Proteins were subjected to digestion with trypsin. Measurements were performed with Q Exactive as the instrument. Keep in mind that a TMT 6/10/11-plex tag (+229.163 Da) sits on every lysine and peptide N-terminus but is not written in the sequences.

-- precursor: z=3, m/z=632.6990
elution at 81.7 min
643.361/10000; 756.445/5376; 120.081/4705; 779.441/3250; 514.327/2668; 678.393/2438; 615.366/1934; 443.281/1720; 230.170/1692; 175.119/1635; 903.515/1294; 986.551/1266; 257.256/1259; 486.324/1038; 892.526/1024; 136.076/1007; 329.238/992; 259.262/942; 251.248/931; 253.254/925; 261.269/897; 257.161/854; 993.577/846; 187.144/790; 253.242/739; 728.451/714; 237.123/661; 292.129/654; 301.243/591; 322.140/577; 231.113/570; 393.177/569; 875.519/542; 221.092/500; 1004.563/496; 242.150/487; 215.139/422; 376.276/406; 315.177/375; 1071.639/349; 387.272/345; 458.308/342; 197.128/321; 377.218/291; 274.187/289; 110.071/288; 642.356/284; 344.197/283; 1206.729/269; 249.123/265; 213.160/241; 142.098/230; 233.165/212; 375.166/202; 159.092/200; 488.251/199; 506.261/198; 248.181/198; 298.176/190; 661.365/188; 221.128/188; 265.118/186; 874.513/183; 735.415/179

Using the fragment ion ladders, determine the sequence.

Precursor neutral mass is 1895.075 Da (m/z 632.6990, charge state 3+).

In the y series, reading runs from the C-terminus and begins at water plus a proton (19.018):
y1 175.119: +156.101 = R
y2 274.187: +99.068 = V
y3 387.272: +113.085 = L/I
y4 458.308: +71.036 = A
y6 678.393: +220.085 = a gap that may be G + Y (this step gives no order)
y7 779.441: +101.048 = T
y8 892.526: +113.085 = L/I
y9 993.577: +101.051 = T
Whole peptide (MH+) minus the last y ion: 902.51 = a gap (residues unknown)

From a start of one proton (1.007), the b ions read from the N-terminal end:
b1 329.238: +328.231 = V with the terminal +229.16
b2 443.281: +114.043 = N
b4 643.361: +200.080 = a gap that may be A + E, or C + P (this step gives no order)
b5 756.445: +113.084 = L/I
b6 903.515: +147.070 = F
b7 1004.563: +101.048 = T

That gives VN{200.080}LFTLT{220.085}ALVR; these steps do not settle the rest. L is written for L/I.

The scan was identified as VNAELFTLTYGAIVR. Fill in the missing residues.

Gap 200.080 -> AE (200.080)
Gap 220.085 -> YG (220.085)
Whole peptide: calculated 1895.072 Da, measured 1895.075.

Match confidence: near certain
What each peak is: 643.361 b4 | 756.445 b5 | 120.081 immonium F | 779.441 y7 | 678.393 y6 | 615.366 a4 | 443.281 b2 | 230.170 tag ion | 175.119 y1 | 903.515 b6 | 986.551 b7-H2O | 486.324 a3 | 892.526 y8 | 136.076 immonium Y | 329.238 b1 | 257.161 y2-NH3 | 993.577 y9 | 187.144 internal-TL-CO | 728.451 a5 | 237.123 internal-TY-CO | 292.129 internal-YGA | 301.243 a1 | 322.140 internal-TYG | 231.113 internal-FT-H2O | 393.177 internal-TYGA | 875.519 a6 | 221.092 internal-YG | 1004.563 b7 | 242.150 internal-GAI | 215.139 internal-TL | 387.272 y3 | 458.308 y4 | 197.128 internal-TL-H2O | 274.187 y2 | 249.123 internal-FT | 213.160 internal-IV | 661.365 y6-NH3 | 221.128 internal-FT-CO | 265.118 internal-TY | 874.513 y8-H2O